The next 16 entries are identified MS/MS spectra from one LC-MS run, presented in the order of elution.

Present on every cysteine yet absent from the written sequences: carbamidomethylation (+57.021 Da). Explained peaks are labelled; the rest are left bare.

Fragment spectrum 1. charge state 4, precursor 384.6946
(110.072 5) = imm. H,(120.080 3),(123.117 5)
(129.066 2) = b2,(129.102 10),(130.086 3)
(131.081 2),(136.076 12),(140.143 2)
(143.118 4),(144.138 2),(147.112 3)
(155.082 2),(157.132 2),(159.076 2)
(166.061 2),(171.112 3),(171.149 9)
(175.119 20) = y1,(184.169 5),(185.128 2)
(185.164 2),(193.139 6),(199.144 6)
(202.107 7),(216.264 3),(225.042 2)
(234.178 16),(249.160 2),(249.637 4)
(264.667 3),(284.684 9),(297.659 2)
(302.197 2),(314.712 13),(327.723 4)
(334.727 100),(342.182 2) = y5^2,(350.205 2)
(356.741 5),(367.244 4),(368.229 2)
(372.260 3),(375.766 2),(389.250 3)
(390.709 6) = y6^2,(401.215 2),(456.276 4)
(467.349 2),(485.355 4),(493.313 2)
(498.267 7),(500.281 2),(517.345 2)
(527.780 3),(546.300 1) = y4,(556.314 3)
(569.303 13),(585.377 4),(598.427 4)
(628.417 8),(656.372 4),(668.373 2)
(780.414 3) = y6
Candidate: GAADGGLDVPHNEKR
Certainty: fairly confident
Protein match: Large ribosomal subunit protein uL18 C-terminal eukaryotes domain-containing protein (Esi_0062_0008, D8LR22)
Residues: 195-209
Neutral mass: 1534.749 Da
Order not fixed by the main ion series: G1-A2, A3-V9, N12-K14
Likely co-fragmented peptide: VVAPPER, 2+, precursor 384.22. Ions: b2 199.144, y3 401.215, y4 498.267, y5 569.303, y6 668.373

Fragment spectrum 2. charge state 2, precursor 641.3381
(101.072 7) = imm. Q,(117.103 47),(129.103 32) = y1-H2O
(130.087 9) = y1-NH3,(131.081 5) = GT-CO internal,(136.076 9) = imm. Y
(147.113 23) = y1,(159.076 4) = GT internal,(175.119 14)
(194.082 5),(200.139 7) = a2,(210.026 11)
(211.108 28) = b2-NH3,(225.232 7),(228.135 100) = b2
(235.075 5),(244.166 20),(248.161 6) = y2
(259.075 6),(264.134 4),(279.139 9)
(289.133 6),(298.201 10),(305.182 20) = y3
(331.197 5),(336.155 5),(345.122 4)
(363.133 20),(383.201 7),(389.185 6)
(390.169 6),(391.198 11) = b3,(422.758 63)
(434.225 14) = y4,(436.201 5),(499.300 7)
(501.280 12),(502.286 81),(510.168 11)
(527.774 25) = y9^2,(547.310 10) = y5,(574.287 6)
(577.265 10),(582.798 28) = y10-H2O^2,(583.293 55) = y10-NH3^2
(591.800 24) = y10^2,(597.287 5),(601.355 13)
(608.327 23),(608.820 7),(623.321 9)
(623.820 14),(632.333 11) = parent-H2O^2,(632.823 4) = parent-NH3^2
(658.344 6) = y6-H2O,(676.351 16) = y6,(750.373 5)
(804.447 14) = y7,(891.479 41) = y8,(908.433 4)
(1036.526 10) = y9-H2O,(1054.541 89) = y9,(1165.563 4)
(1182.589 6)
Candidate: VQYSKEIEGTK
Certainty: confident
Protein match: 60S ribosomal protein L17 (Esi_0263_0041, D7FU31)
Residues: 2-12
Neutral mass: 1280.662 Da
Order not fixed by the main ion series: none

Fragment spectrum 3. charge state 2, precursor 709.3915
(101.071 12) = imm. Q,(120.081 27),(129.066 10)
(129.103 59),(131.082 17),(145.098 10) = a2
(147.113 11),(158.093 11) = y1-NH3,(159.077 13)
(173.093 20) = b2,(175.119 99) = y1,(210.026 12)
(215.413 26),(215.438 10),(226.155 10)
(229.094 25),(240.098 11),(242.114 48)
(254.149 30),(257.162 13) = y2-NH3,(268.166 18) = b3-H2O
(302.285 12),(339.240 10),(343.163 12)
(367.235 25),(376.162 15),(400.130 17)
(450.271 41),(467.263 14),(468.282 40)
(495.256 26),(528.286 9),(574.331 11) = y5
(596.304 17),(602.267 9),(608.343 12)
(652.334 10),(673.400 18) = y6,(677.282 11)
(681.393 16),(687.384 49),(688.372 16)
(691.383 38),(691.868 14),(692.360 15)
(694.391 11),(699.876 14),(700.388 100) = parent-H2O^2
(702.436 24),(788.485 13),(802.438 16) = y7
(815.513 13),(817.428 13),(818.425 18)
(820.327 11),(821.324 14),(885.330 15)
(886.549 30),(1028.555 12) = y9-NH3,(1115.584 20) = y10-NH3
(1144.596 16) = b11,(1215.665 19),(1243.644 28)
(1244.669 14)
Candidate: ATLSSREVQTAVR
Certainty: confident
Protein match: Histone H2B (Esi_0037_0094, D7FWI8)
Residues: 79-91
Neutral mass: 1416.768 Da
Order not fixed by the main ion series: A1-T2, L3-R6, Q9-A11

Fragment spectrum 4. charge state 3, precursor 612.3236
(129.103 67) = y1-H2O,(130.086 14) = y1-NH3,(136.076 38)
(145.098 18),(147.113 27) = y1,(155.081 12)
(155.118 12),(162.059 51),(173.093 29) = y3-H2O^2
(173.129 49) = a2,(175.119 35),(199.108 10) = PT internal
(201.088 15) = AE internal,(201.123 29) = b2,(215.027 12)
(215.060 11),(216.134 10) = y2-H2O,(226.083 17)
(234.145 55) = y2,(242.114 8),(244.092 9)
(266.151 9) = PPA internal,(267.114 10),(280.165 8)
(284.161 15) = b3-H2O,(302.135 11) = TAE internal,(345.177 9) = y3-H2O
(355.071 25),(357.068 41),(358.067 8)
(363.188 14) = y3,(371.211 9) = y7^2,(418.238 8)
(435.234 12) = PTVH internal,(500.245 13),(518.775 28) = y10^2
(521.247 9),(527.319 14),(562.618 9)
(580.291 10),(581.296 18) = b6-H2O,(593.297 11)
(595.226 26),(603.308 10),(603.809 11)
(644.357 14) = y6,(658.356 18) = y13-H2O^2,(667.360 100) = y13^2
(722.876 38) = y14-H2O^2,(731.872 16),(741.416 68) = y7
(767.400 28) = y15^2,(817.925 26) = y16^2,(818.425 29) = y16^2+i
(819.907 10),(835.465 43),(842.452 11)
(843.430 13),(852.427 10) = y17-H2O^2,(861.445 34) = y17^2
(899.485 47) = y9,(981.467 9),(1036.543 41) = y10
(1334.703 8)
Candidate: LSTAEPTVHGTPPALESK
Certainty: confident
Protein match: DUF4139 domain-containing protein (Esi_0069_0067, D8LRN5)
Residues: 307-324
Neutral mass: 1833.949 Da
Order not fixed by the main ion series: A4-E5, P6-V8, G10-T11, P13-L15

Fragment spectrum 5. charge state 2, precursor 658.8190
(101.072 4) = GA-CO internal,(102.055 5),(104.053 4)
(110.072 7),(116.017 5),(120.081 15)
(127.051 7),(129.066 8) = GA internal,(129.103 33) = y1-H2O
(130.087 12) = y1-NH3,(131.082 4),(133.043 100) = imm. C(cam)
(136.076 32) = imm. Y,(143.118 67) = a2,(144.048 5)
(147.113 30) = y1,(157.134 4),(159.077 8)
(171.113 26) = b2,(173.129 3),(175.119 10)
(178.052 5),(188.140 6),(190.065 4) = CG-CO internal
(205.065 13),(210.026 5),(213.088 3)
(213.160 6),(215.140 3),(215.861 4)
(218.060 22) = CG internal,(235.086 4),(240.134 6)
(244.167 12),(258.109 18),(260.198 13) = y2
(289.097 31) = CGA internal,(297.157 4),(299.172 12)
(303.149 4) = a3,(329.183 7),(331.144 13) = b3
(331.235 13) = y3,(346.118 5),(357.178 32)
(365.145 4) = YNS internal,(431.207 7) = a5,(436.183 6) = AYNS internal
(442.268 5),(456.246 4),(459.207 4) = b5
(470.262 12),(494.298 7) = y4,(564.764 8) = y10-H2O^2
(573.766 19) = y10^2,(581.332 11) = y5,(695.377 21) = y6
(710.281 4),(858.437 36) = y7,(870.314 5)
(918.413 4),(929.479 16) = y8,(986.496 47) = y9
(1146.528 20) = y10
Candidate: GLCGAYNSYAIK
Certainty: confident
Protein match: ATP synthase gamma chain, chloroplastic (ATP, D8LBF0)
Residues: 143-154
Neutral mass: 1315.623 Da
Order not fixed by the main ion series: G1-L2

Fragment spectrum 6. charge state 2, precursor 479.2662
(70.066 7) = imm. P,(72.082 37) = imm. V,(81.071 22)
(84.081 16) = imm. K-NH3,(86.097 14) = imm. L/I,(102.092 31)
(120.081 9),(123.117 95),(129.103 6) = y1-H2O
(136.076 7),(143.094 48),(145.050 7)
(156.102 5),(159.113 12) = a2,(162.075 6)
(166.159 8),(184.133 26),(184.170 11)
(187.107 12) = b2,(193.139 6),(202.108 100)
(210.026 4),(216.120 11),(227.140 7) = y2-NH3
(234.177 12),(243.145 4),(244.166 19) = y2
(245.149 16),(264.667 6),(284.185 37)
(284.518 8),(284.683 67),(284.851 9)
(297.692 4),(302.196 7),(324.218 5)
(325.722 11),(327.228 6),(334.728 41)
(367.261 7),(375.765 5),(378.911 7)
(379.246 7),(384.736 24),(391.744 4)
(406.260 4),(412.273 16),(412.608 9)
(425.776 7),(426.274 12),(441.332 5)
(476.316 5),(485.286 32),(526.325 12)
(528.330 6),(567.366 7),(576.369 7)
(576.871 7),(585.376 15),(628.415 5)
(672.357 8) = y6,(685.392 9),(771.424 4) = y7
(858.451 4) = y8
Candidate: VSVADLEPK
Certainty: fairly confident
Protein match: RNA-binding protein 1 (Esi_0140_0052, D7FK48)
Residues: 17-25
Neutral mass: 956.518 Da
Order not fixed by the main ion series: A4-E7, P8-K9

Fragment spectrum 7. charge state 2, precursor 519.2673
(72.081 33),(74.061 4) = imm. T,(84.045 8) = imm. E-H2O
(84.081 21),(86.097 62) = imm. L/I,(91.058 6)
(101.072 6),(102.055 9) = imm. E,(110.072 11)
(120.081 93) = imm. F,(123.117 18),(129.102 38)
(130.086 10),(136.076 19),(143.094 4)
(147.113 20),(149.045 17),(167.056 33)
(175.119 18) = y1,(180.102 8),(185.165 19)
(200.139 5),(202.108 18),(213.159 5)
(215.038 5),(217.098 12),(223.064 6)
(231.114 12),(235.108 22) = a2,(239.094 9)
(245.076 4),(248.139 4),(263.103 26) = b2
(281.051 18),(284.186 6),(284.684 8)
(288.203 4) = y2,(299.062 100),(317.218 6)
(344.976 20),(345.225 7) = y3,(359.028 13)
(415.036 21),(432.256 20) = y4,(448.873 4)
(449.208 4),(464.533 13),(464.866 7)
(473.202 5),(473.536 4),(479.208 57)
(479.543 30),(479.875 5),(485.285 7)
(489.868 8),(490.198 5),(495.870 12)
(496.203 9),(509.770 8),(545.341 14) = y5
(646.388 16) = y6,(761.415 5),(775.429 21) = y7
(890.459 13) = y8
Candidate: FDETLSGLR
Certainty: confident
Protein match: RHD3b, RHD3/Sey1 family GTPase involved in the ER-to-Golgi traffic (RHD3b, D7FSH8)
Residues: 371-379
Neutral mass: 1036.520 Da
Order not fixed by the main ion series: none

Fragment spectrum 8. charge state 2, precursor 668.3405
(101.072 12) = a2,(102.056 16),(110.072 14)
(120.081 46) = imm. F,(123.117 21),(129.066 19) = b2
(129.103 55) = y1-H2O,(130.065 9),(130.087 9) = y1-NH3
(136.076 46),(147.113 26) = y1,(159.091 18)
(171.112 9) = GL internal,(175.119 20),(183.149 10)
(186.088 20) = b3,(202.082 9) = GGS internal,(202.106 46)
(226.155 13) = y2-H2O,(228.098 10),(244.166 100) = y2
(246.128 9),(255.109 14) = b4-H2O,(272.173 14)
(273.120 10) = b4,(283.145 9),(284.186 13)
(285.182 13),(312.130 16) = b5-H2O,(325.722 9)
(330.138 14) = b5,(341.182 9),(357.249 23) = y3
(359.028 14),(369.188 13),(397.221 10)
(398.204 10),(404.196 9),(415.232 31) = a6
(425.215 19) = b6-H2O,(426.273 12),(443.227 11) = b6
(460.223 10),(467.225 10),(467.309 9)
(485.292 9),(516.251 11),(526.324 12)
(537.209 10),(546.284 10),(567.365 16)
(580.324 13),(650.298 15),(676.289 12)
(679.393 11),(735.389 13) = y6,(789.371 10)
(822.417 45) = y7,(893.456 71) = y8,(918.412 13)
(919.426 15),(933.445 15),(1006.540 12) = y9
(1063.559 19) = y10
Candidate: AGGSGLASCAFLPK
Certainty: confident
Protein match: Uncharacterized protein (Esi_0017_0120, D7FML9)
Residues: 278-291
Neutral mass: 1334.666 Da
Order not fixed by the main ion series: A1-G2, C9-F11

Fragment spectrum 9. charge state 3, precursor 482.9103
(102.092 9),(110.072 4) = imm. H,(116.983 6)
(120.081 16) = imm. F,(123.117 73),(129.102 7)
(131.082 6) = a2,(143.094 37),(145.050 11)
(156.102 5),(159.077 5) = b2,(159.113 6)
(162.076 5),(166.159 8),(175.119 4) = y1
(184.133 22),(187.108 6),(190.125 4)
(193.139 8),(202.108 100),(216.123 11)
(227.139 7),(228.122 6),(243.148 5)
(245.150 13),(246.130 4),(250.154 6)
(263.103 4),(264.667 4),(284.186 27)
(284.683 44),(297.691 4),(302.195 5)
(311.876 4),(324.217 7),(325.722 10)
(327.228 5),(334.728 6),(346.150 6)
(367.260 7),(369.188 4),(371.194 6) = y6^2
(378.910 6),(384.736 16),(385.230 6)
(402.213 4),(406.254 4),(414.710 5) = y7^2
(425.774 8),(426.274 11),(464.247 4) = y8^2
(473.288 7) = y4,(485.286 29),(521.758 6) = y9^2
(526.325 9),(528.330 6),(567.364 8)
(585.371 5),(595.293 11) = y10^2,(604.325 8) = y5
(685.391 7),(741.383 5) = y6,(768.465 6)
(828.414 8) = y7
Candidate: ASVFDVSHMGQIR
Certainty: fairly confident
Protein match: Aminomethyltransferase (Esi_0046_0033, D7G1U3)
Residues: 88-100
Neutral mass: 1445.709 Da
Order not fixed by the main ion series: A1-S2, G10-I12

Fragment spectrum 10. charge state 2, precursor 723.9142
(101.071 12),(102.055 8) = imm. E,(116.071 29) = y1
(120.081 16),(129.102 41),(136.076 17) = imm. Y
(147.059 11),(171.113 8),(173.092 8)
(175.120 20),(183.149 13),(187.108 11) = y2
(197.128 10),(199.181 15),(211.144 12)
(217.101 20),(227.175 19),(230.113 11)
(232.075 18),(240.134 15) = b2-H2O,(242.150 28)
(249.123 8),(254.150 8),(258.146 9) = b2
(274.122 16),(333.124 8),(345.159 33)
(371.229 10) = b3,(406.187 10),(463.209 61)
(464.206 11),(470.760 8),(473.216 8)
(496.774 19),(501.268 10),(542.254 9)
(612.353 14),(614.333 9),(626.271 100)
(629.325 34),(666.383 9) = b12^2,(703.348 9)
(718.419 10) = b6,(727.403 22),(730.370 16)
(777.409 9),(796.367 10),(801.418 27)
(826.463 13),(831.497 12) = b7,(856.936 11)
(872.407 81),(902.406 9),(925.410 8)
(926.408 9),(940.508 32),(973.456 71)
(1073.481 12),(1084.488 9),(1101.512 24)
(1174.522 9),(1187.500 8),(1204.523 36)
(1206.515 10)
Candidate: KELIAYLKEATAP
Certainty: fairly confident
Protein match: Cytochrome c (CYC, D7FT78)
Residues: 92-104
Neutral mass: 1445.814 Da
Order not fixed by the main ion series: K1-E2, I4-Y6, K8-T11

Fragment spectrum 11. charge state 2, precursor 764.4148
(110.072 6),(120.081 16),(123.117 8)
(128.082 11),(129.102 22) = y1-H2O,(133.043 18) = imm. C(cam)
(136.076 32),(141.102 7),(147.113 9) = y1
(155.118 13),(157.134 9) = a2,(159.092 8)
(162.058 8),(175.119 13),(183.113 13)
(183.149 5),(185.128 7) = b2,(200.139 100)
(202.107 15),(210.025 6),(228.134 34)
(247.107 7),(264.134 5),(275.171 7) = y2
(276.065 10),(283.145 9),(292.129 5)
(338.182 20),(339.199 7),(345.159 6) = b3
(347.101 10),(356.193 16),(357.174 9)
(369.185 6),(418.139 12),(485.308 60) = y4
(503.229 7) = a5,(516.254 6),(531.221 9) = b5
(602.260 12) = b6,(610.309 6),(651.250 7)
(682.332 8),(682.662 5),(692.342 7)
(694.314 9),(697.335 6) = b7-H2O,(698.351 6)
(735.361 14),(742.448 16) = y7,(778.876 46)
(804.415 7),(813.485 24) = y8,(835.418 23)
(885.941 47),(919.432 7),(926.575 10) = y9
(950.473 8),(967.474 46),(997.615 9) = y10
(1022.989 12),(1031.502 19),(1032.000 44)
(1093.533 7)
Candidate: ALCDAAIAGTVPLQK
Certainty: confident
Protein match: Amine oxidase (PDS, D8LPN3)
Residues: 550-564
Neutral mass: 1526.815 Da
Order not fixed by the main ion series: A1-L2, D4-A5, G9-V11, P12-L13

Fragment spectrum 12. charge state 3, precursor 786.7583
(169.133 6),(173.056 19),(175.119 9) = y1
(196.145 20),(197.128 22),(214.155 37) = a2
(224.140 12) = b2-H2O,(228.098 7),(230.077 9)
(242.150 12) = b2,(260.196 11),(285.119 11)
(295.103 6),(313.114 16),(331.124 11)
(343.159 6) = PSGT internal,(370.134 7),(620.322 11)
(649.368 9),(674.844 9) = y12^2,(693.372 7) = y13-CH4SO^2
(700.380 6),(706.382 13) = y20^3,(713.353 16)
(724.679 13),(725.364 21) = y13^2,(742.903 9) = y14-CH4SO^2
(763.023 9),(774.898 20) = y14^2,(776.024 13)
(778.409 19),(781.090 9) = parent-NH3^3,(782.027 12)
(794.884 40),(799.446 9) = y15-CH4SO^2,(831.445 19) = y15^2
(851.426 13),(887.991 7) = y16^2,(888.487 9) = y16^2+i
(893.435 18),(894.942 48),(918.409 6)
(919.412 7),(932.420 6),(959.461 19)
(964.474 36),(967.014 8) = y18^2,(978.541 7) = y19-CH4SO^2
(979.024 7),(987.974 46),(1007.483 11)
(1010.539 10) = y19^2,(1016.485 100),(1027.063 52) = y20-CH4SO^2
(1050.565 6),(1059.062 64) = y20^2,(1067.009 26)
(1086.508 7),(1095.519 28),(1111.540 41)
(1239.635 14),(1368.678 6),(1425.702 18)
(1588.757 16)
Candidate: QLPSGTLLVTGPYSVNGVPM(+15.99)RR
Certainty: fairly confident
Protein match: 60S ribosomal protein L6 (Esi_0055_0025, D7G468)
Residues: 61-82
Neutral mass: 2357.253 Da
Order not fixed by the main ion series: Q1-L2, G5-T6, G11-R21

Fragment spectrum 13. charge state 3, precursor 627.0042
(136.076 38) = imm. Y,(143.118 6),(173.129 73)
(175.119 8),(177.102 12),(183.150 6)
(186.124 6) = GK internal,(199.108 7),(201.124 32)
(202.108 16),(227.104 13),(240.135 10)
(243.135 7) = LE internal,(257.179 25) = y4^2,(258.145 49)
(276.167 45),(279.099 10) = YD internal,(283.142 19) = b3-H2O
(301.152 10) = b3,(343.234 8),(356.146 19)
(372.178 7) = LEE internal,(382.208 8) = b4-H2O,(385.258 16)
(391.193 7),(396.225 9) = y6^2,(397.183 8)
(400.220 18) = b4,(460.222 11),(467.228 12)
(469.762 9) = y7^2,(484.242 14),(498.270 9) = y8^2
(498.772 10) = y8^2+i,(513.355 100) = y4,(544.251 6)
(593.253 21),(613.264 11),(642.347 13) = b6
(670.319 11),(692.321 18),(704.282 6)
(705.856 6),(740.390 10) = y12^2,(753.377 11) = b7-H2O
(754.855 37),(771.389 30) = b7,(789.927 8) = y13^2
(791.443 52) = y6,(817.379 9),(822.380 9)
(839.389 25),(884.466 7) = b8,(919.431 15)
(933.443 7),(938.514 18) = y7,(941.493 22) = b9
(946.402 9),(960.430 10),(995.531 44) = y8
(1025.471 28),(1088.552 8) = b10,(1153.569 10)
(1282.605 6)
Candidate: DGKVLEELGFYDPIRK
Certainty: confident
Protein match: Small ribosomal subunit protein bS16c (rps16, D1J702)
Residues: 29-44
Neutral mass: 1877.991 Da
Order not fixed by the main ion series: D1-K3, L5-E6, Y11-D12, P13-K16
Likely co-fragmented peptide: SIGLPEEKWFVSDDTR, 3+, precursor 626.98. Ions: y1 175.119, b2 201.124, b3 258.145, y2 276.167, y3 391.193, y5 593.253, y6 692.321, y7 839.389, y8 1025.471, y9 1153.569, y10 1282.605

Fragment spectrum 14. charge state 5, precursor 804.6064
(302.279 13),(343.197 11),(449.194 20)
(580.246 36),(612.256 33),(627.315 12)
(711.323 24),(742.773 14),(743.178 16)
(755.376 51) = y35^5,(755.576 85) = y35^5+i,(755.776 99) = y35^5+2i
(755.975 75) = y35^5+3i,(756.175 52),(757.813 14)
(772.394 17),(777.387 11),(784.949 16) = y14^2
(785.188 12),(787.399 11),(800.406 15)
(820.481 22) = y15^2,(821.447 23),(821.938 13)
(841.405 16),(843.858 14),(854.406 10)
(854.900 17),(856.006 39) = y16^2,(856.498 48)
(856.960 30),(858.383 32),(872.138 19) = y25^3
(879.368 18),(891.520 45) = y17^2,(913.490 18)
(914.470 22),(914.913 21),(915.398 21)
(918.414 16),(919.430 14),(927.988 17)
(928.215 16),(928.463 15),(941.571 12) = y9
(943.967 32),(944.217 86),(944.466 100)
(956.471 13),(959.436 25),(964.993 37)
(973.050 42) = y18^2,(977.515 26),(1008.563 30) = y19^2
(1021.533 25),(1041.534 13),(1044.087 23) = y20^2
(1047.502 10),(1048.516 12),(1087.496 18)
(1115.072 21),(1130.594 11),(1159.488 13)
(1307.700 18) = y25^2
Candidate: VFPNM(+15.99)DVM(+15.99)RPADPEETAAAYAAALDRKDGPTALILTR
Certainty: fairly confident
Protein match: transketolase (Esi_0002_0327, D7FQF5)
Residues: 551-587
Neutral mass: 4017.996 Da
Order not fixed by the main ion series: V1-F2, P3-D12, P13-A17, L24-D28, G29-R37

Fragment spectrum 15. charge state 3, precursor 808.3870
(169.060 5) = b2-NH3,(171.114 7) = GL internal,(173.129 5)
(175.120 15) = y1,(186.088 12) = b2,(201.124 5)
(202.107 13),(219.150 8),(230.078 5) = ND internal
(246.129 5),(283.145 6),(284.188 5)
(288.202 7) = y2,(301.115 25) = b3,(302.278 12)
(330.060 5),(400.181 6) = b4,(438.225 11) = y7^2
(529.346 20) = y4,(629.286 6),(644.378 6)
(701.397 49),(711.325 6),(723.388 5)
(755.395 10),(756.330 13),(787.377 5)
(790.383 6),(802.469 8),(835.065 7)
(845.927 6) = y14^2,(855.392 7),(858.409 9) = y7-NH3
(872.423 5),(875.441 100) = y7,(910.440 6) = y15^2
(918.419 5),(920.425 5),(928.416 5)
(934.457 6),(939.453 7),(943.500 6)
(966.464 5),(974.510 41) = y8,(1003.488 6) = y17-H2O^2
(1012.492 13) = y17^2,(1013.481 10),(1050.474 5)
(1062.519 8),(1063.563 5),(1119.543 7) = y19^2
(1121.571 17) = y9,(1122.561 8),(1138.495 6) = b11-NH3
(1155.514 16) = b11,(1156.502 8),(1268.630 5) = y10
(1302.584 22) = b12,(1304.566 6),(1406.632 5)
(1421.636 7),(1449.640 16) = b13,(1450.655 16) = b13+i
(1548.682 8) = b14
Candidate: ANDVFGEHGLDFFVCGD(+14.02)QLLR
Certainty: confident
Protein match: aspartate-semialdehyde dehydrogenase (Esi_0002_0158, D7FQ51)
Residues: 303-323
Neutral mass: 2422.139 Da
Order not fixed by the main ion series: A1-N2, F5-G6, H8-D11, C15-D17, Q18-L19

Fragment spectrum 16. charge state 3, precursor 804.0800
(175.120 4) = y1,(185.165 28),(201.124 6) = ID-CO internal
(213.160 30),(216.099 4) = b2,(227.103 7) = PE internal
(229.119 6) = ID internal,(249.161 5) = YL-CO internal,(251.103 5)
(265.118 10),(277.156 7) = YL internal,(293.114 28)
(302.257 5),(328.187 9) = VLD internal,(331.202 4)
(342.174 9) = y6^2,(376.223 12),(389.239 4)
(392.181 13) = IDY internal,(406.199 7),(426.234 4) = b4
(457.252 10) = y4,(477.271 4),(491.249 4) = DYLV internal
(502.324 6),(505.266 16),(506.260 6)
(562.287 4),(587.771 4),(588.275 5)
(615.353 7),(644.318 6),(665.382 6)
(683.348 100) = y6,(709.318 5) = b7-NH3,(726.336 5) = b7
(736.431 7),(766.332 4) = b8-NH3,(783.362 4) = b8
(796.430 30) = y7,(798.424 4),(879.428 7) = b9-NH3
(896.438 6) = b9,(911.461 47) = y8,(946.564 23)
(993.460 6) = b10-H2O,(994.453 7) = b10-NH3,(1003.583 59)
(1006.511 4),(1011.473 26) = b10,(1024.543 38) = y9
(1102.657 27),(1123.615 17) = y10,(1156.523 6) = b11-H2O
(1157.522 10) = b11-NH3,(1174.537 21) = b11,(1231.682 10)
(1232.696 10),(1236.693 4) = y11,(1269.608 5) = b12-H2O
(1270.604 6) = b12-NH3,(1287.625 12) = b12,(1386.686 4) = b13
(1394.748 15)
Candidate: QSPLGNEGIDYLVLDIPEQGPR
Certainty: confident
Protein match: Uncharacterized protein (Esi_0099_0098, D8LUC9)
Residues: 80-101
Neutral mass: 2409.218 Da
Order not fixed by the main ion series: Q1-S2, P3-L4, G5-E7, P17-E18, Q19-P21
Likely co-fragmented peptide: VLYEVGPIAYLIEK, 2+, precursor 803.96. Ions: b2 213.160, b3 376.223, y3 389.239, y4 502.324, b4 505.266, y5 665.382, y8 946.564, y9 1003.583, y10 1102.657, y12 1394.748

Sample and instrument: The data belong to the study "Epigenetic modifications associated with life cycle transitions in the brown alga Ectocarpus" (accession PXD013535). The sample was obtained from Ectocarpus siliculosus. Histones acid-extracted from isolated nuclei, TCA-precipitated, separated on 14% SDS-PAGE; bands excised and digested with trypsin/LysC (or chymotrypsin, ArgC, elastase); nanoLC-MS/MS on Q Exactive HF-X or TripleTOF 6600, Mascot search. Sample conditions: strain: Ec32; material: histones from isolated nuclei; extract: acid-extracted histones, SDS-PAGE gel band, protease digest. Enzyme: trypsin. MS/MS on Q Exactive HF-X, fragmentation by HCD.